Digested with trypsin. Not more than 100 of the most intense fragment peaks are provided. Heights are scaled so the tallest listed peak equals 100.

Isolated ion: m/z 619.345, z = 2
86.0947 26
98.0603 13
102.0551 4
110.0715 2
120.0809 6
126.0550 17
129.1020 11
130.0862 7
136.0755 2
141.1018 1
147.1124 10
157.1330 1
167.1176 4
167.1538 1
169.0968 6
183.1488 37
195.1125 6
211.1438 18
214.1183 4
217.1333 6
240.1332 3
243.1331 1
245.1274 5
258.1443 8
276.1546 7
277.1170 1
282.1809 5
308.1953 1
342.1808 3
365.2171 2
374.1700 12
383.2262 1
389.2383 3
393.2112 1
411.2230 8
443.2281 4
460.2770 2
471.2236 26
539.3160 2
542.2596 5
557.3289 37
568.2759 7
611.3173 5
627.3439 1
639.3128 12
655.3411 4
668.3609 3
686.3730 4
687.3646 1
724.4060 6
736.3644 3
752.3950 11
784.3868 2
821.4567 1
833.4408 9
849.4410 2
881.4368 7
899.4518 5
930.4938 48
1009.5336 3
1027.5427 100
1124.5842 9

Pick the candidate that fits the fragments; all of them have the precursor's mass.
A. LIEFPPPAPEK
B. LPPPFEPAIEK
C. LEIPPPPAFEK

Answer: B, LPPPFEPAIEK. Series b and y, matched ions: 3 for A, 13 for B and 5 for C.

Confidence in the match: firm, 99%
Fragment ions: y1 +K at 147.1124 | y2 +E at 276.1546 | y3 +I at 389.2383 | y4 +A at 460.2770 | y5 +P at 557.3289 | y6 +E at 686.3730 | y7 +F at 833.4408 | y8 +P at 930.4938 | y9 +P at 1027.5427 | y10 +P at 1124.5842 | b2 +LP at 211.1438 | b3 +P at 308.1953 | b8 at 849.4410 | y1-H2O at 129.1020 | y1-NH3 at 130.0862 | y2-H2O at 258.1443 | y5-H2O at 539.3160 | y6-H2O at 668.3609 | y9-H2O at 1009.5336 | a2 at 183.1488 | a8 at 821.4567 | internal-PA-CO at 141.1018 | internal-PP-CO at 167.1176 | internal-PA at 169.0968 | internal-PP at 195.1125 | internal-PF-CO at 217.1333 | internal-IE at 243.1331 | internal-PF at 245.1274 | internal-FE at 277.1170 | internal-PAI at 282.1809 | internal-PPF at 342.1808 | internal-PFE at 374.1700 | internal-EPAI at 411.2230 | internal-PPFE at 471.2236 | internal-PFEPA at 542.2596 | internal-PPPFE at 568.2759 | internal-PPFEPA at 639.3128 | internal-PFEPAI at 655.3411 | L/I immonium at 86.0947 | E immonium at 102.0551 | F immonium at 120.0809